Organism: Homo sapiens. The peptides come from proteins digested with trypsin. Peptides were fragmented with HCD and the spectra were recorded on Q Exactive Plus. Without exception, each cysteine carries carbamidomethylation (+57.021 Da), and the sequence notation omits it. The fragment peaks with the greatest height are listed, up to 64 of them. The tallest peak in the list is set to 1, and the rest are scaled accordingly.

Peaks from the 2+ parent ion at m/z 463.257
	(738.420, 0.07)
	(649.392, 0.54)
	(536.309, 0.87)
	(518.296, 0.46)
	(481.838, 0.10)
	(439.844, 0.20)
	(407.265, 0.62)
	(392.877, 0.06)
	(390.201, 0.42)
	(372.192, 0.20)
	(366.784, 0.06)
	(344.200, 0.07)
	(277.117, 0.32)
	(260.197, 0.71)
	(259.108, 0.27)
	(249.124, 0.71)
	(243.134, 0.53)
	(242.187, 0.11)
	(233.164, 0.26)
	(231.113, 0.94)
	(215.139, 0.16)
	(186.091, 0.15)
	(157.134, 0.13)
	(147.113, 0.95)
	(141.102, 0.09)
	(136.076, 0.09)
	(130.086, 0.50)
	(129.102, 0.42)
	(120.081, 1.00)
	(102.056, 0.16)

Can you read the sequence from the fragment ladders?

Precursor m/z 463.257 at 2+ works out to 924.499 Da neutral mass.

y ladder from the C-terminus, baseline water + proton = 19.018:
y1 147.113: +128.095 = K
y2 260.197: +113.084 = L/I
y3 407.265: +147.068 = F
y4 536.309: +129.044 = E
y5 649.392: +113.083 = L/I
Remaining mass between the last y ion and MH+: 276.11 = a gap consistent with E + F

b series, reading in from the N-terminus, initial value a proton (1.007):
b2 277.117: +276.110 = a gap consistent with E + F
b3 390.201: +113.084 = L/I

Sequence with mass gaps: {276.110}LEFLK. Each L may be isoleucine.

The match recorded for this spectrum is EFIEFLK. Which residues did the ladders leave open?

276.110: EF, 276.111 by calculation
The peptide's calculated mass is 924.496 Da.

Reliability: 99%
Explained peaks:
| m/z | ion |
|---|---|
| 102.056 | a1 |
| 120.081 | imm F |
| 129.102 | y1-H2O |
| 130.086 | y1-NH3 |
| 147.113 | y1 |
| 215.139 | internal-IE-CO |
| 242.187 | y2-H2O |
| 243.134 | internal-IE |
| 249.124 | a2 |
| 259.108 | b2-H2O |
| 260.197 | y2 |
| 277.117 | b2 |
| 372.192 | b3-H2O |
| 390.201 | b3 |
| 407.265 | y3 |
| 518.296 | y4-H2O |
| 536.309 | y4 |
| 649.392 | y5 |